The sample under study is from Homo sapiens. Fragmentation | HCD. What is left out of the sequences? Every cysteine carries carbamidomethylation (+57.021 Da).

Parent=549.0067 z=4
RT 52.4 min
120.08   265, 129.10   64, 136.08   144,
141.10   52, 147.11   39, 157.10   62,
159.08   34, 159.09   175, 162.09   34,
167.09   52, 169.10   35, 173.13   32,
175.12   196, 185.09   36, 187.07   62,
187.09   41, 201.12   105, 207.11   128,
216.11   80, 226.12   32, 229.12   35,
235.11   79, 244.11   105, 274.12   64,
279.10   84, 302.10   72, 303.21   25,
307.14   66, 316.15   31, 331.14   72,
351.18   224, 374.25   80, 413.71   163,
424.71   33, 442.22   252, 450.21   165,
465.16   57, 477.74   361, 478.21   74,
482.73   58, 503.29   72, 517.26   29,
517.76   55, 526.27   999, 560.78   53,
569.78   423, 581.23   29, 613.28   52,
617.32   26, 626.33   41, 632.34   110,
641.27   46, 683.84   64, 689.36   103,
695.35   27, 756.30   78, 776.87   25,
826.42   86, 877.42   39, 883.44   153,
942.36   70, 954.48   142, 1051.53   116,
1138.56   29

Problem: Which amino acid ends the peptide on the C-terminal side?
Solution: That is glycine (G).

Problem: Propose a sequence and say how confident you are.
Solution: FSGWYDADLSPAGHEEAKRG
Chance of being right: 0.99

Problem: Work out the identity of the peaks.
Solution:
526.27  y10 2+
569.78  y11 2+
477.74  y9 2+
120.08  imm(F)
442.22  y8 2+
351.18  y10 3+
159.09  imm(W)
450.21  a4
413.71  y7 2+
883.44  y8
136.08  imm(Y)
954.48  y9
207.11  a2
1051.53  y10
201.12  int LS
244.11  int GW
689.36  y6
826.42  y7
279.10  int YD
216.11  int GW-CO
235.11  b2
756.30  b6
478.21  b4
302.10  int DAD
331.14  int SGW
942.36  b8
683.84  y13 2+
274.12  b3-H2O
157.10  int SP-CO
187.07  int DA
465.16  int YDAD
517.76  y10-NH3 2+
560.78  y11-H2O 2+
613.28  a5
141.10  int PA-CO
641.27  b5
626.33  y12 2+
185.09  int SP
229.12  int DL
169.10  int PA
159.08  int DA-CO
173.13  int LS-CO
226.12  int PAG
316.15  int DLS
1138.56  y11
517.26  y10-H2O 2+
617.32  y12-H2O 2+
776.87  y15 2+

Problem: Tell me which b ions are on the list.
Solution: b2, b4, b5, b6 and b8.